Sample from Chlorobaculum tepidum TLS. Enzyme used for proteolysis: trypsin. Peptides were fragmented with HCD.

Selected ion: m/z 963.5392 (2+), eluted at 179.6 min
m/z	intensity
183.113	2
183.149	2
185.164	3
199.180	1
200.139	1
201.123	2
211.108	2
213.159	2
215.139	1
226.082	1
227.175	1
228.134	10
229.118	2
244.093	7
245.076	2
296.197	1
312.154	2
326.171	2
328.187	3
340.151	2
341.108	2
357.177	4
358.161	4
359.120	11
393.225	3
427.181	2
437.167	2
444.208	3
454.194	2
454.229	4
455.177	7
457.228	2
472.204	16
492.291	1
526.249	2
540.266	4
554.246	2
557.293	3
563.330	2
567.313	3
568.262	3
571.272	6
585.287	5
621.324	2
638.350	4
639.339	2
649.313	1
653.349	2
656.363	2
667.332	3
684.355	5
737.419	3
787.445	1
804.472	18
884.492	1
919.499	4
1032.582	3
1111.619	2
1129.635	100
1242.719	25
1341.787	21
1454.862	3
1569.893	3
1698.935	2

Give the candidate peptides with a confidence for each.
LNEDIVIPIDQLAVFAR
Confidence: almost certain, 99%

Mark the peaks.
| m/z | ion |
|---|---|
| 185.164 | int(IV-CO) |
| 200.139 | a2+ |
| 201.123 | int(DI-CO) |
| 211.108 | b2-NH3+ |
| 213.159 | int(IV) |
| 226.082 | int(NE-H2O) |
| 228.134 | b2+ |
| 229.118 | int(DI) |
| 244.093 | int(NE) |
| 245.076 | int(ED) |
| 326.171 | int(PID) |
| 328.187 | int(DIV) |
| 340.151 | b3-NH3+ |
| 341.108 | int(NED-H2O) |
| 357.177 | b3+ |
| 358.161 | int(EDI) |
| 359.120 | int(NED) |
| 393.225 | y3+ |
| 444.208 | a4+ |
| 454.194 | b4-H2O+ |
| 454.229 | int(PIDQ) |
| 455.177 | b4-NH3+ |
| 457.228 | int(EDIV) |
| 472.204 | b4+ |
| 492.291 | y4+ |
| 557.293 | a5+ |
| 563.330 | y5+ |
| 567.313 | int(PIDQL) |
| 568.262 | b5-NH3+ |
| 585.287 | b5+ |
| 638.350 | int(PIDQLA) |
| 656.363 | a6+ |
| 667.332 | b6-NH3+ |
| 684.355 | b6+ |
| 787.445 | y7-NH3+ |
| 804.472 | y7+ |
| 919.499 | y8+ |
| 1032.582 | y9+ |
| 1111.619 | y10-H2O+ |
| 1129.635 | y10+ |
| 1242.719 | y11+ |
| 1341.787 | y12+ |
| 1454.862 | y13+ |
| 1569.893 | y14+ |
| 1698.935 | y15+ |

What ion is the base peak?
m/z 1129.635 corresponds to y10+, i.e. the last 10 residues (PIDQLAVFAR), charge 1+.

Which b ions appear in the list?
b2, b3, b4, b5 and b6.